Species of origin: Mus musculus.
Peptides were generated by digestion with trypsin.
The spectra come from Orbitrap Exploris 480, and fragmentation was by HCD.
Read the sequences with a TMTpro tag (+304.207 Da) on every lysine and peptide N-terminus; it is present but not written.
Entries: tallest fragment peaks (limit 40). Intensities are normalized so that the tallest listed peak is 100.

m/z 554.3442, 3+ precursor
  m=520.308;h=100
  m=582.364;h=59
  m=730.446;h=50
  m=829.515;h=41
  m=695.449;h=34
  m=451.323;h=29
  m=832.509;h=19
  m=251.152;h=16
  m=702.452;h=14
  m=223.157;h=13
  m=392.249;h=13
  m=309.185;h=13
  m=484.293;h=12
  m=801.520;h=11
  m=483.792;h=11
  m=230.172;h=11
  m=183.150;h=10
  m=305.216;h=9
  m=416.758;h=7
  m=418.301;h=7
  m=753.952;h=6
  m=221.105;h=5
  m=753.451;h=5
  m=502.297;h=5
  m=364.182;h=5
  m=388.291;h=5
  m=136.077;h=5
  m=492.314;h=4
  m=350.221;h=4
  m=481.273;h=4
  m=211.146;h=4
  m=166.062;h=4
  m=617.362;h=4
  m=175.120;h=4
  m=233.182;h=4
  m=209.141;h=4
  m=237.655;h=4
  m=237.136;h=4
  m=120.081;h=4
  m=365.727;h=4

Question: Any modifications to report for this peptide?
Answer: No modification to report.

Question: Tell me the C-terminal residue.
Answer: Lysine, i.e. K.

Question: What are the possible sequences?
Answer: {"SQPLVHLMK": "99%"}

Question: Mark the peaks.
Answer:
- b2, 520.308
- y2, 582.364
- b4, 730.446
- b5, 829.515
- y3, 695.449
- y1, 451.323
- y4, 832.509
- HL internal, 251.152
- a4, 702.452
- HL-28 internal, 223.157
- b1, 392.249
- b6(2+) M+1, 484.293
- a5, 801.520
- b6(2+), 483.792
- PL-28 internal, 183.150
- tag ion, 305.216
- y4(2+), 416.758
- b2-18, 502.297
- a2, 492.314
- LVH internal, 350.221
- PL internal, 211.146
- b3, 617.362
- VH-28 internal, 209.141
- VH internal, 237.136

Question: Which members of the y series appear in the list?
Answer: y1, y2, y3 and y4.

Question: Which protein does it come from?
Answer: SEC24 homolog B, COPII coat complex component (Sec24b, Q80ZX0), residues 1090 to 1098.